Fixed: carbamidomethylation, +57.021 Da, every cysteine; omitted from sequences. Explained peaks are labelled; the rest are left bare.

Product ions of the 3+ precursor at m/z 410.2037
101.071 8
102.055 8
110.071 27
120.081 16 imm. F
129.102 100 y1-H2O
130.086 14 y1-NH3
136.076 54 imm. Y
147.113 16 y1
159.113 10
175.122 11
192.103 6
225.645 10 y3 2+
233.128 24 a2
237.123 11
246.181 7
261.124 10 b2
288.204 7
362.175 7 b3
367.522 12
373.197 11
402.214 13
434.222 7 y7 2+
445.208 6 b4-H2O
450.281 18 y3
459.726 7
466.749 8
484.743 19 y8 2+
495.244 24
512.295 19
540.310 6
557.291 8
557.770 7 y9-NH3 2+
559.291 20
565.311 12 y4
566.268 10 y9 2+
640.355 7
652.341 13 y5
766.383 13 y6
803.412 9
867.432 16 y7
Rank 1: PYTTNSDFRK
Assignment confidence: very high, 99%
Modified residues: none; Elemental formula: C54H81N15O18; Theoretical neutral mass: 1227.5884 Da; Mass error: +0.7 ppm; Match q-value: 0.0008; Neutral mass: 1227.589 Da; Stretches of unproven order: F8-R9

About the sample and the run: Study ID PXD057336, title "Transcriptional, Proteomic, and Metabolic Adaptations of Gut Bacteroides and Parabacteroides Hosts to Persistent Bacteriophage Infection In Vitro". Peptides were generated by digestion with trypsin. Spectra from Orbitrap Exploris 480, fragmentation method HCD.